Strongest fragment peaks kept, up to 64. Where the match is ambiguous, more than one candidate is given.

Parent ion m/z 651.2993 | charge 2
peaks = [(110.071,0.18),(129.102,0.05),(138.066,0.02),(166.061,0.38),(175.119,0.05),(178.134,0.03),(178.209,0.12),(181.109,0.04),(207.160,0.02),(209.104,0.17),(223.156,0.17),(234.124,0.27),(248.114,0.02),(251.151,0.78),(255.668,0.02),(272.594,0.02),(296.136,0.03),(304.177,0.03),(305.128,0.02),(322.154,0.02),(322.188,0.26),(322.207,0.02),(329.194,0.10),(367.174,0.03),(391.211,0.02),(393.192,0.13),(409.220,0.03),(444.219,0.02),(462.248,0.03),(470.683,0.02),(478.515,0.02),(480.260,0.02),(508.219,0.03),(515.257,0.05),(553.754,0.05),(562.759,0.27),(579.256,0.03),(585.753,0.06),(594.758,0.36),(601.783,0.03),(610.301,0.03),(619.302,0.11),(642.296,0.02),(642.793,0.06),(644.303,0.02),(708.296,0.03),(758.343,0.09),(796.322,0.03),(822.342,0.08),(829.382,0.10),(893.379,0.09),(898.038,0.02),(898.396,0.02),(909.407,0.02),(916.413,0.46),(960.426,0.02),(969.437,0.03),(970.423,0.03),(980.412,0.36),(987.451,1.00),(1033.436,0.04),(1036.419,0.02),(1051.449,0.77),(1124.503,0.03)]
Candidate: IHASANEADAM[+15.9949]R, secure
PTMs: oxidation on M11 | Formula: C51H84N18O20S | Theoretical neutral mass: 1300.5830 Da | Error: +0.8 ppm | Observed mass: 1300.584 Da | Order taken from the database: none
Assigned peaks:
| m/z | ion |
|---|---|
| 110.07 | immonium H |
| 175.12 | y1 |
| 181.11 | internal HA-28 |
| 209.10 | internal HA |
| 223.16 | a2 |
| 251.15 | b2 |
| 296.14 | internal HAS |
| 304.18 | b3-18 |
| 305.13 | y2-17 |
| 322.15 | y2 |
| 322.19 | b3 |
| 329.19 | y3-64 |
| 367.17 | internal HASA |
| 391.21 | b4-18 |
| 393.19 | y3 |
| 409.22 | b4 |
| 444.22 | y4-64 |
| 462.25 | b5-18 |
| 480.26 | b5 |
| 508.22 | y4 |
| 515.26 | y5-64 |
| 562.76 | y11-64^2+ |
| 579.26 | y5 |
| 585.75 | y11-18^2+ |
| 594.76 | y11^2+ |
| 619.30 | precursor-64^2+ |
| 642.30 | precursor-18^2+ |
| 644.30 | y6-64 |
| 708.30 | y6 |
| 758.34 | y7-64 |
| 822.34 | y7 |
| 829.38 | y8-64 |
| 893.38 | y8 |
| 909.41 | b9 |
| 916.41 | y9-64 |
| 987.45 | y10-64 |
| 1033.44 | y10-18 |
| 1051.45 | y10 |
| 1124.50 | y11-64 |

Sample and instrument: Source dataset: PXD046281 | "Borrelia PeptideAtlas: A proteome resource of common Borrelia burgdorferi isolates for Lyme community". Sample species: Borreliella burgdorferi. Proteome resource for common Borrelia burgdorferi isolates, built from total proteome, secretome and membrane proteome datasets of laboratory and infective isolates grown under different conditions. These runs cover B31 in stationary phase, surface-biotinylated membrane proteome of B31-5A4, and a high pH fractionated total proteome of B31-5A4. Recorded for this sample: run type: fraction series; strain: B31-5A4; extract: total proteome, high pH reversed-phase fractionation; fraction: fraction 7.